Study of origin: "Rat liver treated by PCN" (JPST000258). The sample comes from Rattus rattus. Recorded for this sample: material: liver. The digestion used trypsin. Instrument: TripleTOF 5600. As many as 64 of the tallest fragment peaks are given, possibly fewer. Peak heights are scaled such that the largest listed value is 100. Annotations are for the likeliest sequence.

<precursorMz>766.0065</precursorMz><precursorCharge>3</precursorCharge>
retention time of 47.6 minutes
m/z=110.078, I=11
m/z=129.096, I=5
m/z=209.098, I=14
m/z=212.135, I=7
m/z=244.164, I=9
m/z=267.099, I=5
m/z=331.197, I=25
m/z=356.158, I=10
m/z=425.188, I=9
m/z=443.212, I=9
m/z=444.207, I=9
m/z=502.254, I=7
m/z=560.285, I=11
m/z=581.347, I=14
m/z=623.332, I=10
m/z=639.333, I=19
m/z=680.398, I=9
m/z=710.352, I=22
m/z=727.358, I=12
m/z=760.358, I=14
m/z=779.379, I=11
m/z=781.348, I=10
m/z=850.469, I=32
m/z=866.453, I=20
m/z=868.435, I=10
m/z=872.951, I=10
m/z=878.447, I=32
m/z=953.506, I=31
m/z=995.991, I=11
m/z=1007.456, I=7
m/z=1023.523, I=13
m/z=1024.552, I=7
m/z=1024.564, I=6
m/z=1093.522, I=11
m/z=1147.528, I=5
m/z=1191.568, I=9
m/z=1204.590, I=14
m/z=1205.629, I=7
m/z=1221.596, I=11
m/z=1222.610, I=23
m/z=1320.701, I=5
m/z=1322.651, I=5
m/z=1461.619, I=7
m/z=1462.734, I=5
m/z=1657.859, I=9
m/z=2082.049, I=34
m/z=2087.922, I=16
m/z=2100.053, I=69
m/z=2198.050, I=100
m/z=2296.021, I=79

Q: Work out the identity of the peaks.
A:
ion	m/z
y2 +PK	244.16
y3 +S	331.20
y5 +LH	581.35
y6 +V	680.40
y9 +SGE	953.51
y10 +A	1024.55
y19	2087.92
b4	443.21
b6 +PV	639.33
b7 +A	710.35
y12-H3PO4	1222.61
b4-H2O	425.19
b8-H3PO4	779.38
b9-H3PO4	878.45
precursor	2296.02

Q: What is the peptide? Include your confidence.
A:
- HAFSPVAS[Phospho]VES[Phospho]ASGEVLHSPK (confidence 0.98)

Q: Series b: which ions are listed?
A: b4, b6 and b7.

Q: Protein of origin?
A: Alpha-2-HS-glycoprotein (Ahsg, P24090, Rattus norvegicus), residues 306 to 326.

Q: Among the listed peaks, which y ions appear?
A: y2, y3, y5, y6, y9, y10 and y19.

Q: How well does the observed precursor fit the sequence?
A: Expected m/z 766.0064; deviation +0.1 ppm.